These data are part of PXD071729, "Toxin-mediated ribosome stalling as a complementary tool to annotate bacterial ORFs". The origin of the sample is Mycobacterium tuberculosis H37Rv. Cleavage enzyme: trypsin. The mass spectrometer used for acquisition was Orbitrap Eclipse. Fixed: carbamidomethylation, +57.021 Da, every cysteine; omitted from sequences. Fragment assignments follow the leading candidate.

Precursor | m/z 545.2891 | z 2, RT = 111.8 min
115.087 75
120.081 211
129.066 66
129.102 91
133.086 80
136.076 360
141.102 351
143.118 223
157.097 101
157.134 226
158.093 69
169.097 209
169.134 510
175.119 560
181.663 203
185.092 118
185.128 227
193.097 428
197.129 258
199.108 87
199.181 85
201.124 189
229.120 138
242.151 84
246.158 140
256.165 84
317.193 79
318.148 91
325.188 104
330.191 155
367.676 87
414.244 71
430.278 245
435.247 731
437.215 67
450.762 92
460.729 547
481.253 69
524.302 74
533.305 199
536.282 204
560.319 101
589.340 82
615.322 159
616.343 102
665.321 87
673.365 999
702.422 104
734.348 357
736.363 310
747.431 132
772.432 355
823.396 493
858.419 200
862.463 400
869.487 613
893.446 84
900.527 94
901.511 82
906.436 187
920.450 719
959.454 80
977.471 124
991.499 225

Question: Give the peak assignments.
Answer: Imm-Y at 136.076 | y1-NH3 at 158.093 | y1 at 175.119 | a2 at 193.097 | y2 at 246.158 | internal LAA at 256.165 | y3 at 317.193 | b3 at 318.148 | internal PVQ at 325.188 | y4 at 430.278 | y8^2 at 435.247 | parent-H2O^2 at 536.282 | y6 at 673.365 | y7 at 772.432 | y8 at 869.487

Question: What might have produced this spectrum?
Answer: {"GYPVQDLAAR": "99%"}
Apparently also in the isolation window: PAPSAEVFDR/2 at m/z 544.77, with b2 at 169.097 | y3 at 437.215 | y6 at 736.363 | y7 at 823.396 | y8 at 920.450